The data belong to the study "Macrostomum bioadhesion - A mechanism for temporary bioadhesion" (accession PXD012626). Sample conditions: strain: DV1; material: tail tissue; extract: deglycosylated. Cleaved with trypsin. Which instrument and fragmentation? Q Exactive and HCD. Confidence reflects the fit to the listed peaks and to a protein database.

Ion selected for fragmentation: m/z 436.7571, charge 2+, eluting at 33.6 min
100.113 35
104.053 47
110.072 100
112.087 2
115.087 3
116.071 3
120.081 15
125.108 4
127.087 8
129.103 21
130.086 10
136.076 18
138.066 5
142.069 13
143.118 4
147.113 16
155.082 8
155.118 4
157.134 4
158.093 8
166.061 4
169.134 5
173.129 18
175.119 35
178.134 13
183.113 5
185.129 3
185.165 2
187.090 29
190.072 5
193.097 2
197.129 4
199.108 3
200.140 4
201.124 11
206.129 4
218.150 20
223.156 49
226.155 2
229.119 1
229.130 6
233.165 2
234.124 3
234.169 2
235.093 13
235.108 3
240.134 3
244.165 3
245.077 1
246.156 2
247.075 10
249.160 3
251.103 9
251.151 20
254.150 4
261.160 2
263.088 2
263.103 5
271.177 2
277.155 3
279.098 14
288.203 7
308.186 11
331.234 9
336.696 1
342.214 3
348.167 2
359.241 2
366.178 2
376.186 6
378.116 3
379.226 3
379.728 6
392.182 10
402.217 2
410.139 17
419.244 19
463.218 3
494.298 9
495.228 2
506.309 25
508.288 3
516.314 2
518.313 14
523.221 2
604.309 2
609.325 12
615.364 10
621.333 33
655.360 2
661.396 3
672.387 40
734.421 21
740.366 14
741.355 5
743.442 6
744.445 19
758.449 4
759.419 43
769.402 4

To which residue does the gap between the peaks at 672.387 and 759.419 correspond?
Peak-to-peak difference 87.032; matches serine (S), residue mass 87.032.

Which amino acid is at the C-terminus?
Arginine (R)

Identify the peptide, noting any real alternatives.
LSGPVMIR
Match confidence: very high
Could also be: none found

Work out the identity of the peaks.
  175.119 y1
  288.203 y2
  419.244 y3
  518.313 y4
  615.364 y5
  308.186 y5^2
  672.387 y6
  336.696 y6^2
  759.419 y7
  201.124 b2
  158.093 y1-17
  271.177 y2-17
  402.217 y3-17
  655.360 y6-17
  183.113 b2-18
  240.134 b3-18
  173.129 a2
  254.150 int(GPV)
  104.053 imm. M
  112.087 imm. R-17
Likely co-fragmented peptide: MMDYLAK (2+), giving y1 147.113, y2 218.150, b2 263.088, y3 331.234, b3 378.116, y4 494.298, y5 609.325, y6 740.366